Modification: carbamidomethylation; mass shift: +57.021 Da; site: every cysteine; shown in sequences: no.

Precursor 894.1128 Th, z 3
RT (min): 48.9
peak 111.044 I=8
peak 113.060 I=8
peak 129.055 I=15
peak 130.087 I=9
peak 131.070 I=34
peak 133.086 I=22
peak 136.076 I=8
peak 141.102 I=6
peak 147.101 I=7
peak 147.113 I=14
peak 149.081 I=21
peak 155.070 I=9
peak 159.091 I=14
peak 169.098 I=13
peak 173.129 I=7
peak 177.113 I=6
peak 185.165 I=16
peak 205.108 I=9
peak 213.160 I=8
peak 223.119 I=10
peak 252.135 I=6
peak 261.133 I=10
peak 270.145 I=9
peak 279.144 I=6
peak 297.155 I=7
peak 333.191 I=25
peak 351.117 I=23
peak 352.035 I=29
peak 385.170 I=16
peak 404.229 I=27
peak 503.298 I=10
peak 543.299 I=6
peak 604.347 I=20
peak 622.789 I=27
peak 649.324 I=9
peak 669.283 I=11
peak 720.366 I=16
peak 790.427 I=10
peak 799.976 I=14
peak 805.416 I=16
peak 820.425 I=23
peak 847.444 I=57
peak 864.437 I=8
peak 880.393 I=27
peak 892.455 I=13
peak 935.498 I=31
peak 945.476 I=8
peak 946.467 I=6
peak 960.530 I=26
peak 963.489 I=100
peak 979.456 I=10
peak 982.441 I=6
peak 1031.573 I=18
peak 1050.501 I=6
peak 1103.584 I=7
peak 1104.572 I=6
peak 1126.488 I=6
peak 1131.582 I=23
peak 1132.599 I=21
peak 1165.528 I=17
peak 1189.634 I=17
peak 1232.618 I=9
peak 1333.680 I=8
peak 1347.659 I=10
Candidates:
1) VLTGRYDSAPATDGSGTALGWTVAWK | 0.99
PTMs: none
Calculated monoisotopic mass: 2679.3293 Da
Mass error: -4.7 ppm
Explained intensity: 56%
Bonds covered: 17 of 25
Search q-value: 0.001
Organism: Streptomyces avidinii
Measured neutral mass: 2679.317 Da
Fragment matches: [(147.113, "y1"), (333.191, "y2"), (404.229, "y3"), (503.298, "y4"), (604.347, "y5"), (790.427, "y6"), (847.444, "y7"), (960.530, "y8"), (1031.573, "y9"), (1189.634, "y11"), (1333.680, "y13"), (213.160, "b2"), (805.416, "b7"), (892.455, "b8"), (963.489, "b9"), (1131.582, "b11"), (1232.618, "b12"), (1347.659, "b13"), (130.087, "y1-NH3"), (945.476, "b9-H2O"), (946.467, "b9-NH3"), (185.165, "a2"), (935.498, "a9"), (1103.584, "a11"), (141.102, "internal-AP-CO"), (169.098, "internal-AP"), (252.135, "internal-PAT-H2O"), (270.145, "internal-PAT"), (385.170, "internal-PATD"), (136.076, "imm Y"), (159.091, "imm W")]

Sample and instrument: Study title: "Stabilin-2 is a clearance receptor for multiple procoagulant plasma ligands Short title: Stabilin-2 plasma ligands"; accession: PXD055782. The sample was obtained from Homo sapiens. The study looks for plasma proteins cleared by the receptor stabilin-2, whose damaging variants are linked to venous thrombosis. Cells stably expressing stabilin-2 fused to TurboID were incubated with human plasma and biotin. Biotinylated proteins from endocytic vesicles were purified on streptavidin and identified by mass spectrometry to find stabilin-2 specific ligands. Sample conditions: material: cultured cells incubated with human plasma; treatment: human plasma and biotin (TurboID proximity labeling); extract: streptavidin pull-down of biotinylated proteins. Digest: trypsin. The spectra come from Q Exactive, and fragmentation was by HCD.